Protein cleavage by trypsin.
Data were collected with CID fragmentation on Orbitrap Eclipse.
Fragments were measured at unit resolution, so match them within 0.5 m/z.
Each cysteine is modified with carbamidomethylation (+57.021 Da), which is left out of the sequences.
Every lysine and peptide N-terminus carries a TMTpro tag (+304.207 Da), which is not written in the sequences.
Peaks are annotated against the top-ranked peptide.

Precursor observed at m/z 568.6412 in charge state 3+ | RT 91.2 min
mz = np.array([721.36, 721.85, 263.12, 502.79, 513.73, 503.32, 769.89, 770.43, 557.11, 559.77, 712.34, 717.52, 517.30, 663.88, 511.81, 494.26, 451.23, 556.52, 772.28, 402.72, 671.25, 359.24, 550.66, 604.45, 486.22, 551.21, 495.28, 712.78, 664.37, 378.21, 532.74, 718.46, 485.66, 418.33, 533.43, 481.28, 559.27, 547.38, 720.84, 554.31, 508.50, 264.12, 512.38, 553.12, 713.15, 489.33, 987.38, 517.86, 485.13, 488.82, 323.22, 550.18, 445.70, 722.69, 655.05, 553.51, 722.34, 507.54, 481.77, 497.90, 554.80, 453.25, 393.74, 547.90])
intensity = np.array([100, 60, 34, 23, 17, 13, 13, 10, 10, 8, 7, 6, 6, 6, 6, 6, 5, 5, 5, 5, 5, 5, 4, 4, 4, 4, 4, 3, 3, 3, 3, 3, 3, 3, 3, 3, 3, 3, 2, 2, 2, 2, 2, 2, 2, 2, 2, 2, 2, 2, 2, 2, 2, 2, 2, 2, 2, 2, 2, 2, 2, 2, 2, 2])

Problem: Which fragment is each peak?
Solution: [(263.12, "y2"), (378.21, "y3"), (671.25, "y6"), (772.28, "y7"), (987.38, "y9"), (494.26, "y9(2+)"), (418.33, "b1"), (604.45, "b2"), (717.52, "b3"), (517.30, "b6(2+)"), (663.88, "b9(2+)"), (721.36, "b10(2+)"), (769.89, "b11(2+)"), (718.46, "b3 iso1")]

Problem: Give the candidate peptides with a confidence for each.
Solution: IWLSQTGHVDPF
Match probability: 99%
Close rivals: -